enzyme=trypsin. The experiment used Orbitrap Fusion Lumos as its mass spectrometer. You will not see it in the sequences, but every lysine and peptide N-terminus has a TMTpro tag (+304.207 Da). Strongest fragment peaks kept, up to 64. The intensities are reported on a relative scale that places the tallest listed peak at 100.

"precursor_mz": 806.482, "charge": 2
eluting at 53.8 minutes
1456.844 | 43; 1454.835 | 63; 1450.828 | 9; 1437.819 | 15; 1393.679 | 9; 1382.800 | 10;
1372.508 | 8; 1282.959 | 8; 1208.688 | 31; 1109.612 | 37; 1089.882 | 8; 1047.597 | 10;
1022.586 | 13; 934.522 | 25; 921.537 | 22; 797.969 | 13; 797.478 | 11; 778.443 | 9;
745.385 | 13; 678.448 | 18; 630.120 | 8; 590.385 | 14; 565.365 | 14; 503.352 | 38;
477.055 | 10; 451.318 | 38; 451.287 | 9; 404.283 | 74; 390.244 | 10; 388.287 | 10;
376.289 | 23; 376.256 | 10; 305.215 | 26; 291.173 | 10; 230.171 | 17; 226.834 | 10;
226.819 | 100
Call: VVSTGGELNK
Est. probability: 99%
PTMs: only the fixed ones
Calculated mass: 1610.9489 Da
Cleavages seen: 7 of 9
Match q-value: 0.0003
Residues the ladder does not order: G5-E7
Annotation:
  305.215 cleaved tag
  376.289 a1
  404.283 b1
  451.318 y1
  503.352 b2
  565.365 y2
  590.385 b3
  678.448 y3
  797.478 p-18^2
  797.969 p-17^2
  921.537 y6
  934.522 b7
  1022.586 y7
  1047.597 b8
  1109.612 y8
  1208.688 y9